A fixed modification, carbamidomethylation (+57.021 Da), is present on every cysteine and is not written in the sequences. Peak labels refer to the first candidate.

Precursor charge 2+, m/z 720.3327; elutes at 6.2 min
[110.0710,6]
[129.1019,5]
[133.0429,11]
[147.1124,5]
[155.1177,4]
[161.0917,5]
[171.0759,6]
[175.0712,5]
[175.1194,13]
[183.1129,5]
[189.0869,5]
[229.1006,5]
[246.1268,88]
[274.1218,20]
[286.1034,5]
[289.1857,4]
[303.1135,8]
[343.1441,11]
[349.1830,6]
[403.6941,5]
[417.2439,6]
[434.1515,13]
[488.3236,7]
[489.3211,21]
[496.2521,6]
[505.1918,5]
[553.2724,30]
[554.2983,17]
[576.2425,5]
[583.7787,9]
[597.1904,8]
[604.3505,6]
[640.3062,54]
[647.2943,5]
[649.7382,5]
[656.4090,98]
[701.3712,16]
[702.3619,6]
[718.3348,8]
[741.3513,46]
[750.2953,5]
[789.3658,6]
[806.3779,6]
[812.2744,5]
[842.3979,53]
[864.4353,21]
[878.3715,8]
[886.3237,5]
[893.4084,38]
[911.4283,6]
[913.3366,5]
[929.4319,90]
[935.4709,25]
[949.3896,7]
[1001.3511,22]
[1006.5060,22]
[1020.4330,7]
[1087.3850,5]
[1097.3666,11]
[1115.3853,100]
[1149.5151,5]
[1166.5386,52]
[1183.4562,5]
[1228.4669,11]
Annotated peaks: [(110.0710, "immonium H"), (129.1019, "y(1)-H2O"), (133.0429, "a(1)"), (147.1124, "y(1)"), (246.1268, "a(2)"), (274.1218, "b(2)"), (289.1857, "y(3)"), (303.1135, "internal-CAA"), (417.2439, "y(4)"), (434.1515, "b(3)"), (505.1918, "b(4)"), (554.2983, "y(5)"), (576.2425, "b(9)++"), (583.7787, "y(10)++"), (701.3712, "y(6)"), (864.4353, "y(7)"), (935.4709, "y(8)"), (1006.5060, "y(9)"), (1149.5151, "y(10)-NH3"), (1166.5386, "y(10)")]
Hits:
#1 CICAAYFHQAAK (prob. 0.99)
PTMs: only the fixed ones; Calculated monoisotopic mass: 1438.6486 Da; Measured neutral mass: 1438.651 Da; Stretches of unproven order: C1-I2

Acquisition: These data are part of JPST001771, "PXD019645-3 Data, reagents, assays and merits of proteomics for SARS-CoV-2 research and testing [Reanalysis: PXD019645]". Conditions of this sample: material: cells. Digested with trypsin. Spectra from Orbitrap Fusion Lumos.